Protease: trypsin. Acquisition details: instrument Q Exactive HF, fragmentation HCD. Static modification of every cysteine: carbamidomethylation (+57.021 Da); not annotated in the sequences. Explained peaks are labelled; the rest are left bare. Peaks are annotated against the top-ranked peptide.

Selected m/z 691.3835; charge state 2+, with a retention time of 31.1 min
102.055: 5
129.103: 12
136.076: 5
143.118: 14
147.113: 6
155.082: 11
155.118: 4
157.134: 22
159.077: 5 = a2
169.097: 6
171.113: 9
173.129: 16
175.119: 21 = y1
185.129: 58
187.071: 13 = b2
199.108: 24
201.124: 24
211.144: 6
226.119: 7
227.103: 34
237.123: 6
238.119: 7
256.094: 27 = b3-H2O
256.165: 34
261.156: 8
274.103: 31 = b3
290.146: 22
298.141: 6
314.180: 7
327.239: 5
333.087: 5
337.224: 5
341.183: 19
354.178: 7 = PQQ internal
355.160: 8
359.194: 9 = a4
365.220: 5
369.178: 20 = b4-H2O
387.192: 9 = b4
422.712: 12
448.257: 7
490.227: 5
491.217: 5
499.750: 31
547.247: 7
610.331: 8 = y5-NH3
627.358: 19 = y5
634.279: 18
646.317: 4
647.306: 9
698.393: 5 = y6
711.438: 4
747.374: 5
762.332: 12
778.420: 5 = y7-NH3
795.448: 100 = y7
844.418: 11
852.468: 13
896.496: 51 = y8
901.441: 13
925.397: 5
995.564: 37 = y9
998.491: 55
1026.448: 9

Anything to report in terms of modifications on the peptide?
Negative.

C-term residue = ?
Arginine (R).

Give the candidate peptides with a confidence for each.
ADSIVTPAPQQVR
Posterior probability: 99%
Not ruled out: none found
Apparently also in the isolation window: GTPEPGPLSAADDR (2+), giving y2 290.15, y5 547.25, y6 634.28, y8 844.42, y9 901.44, y10 998.49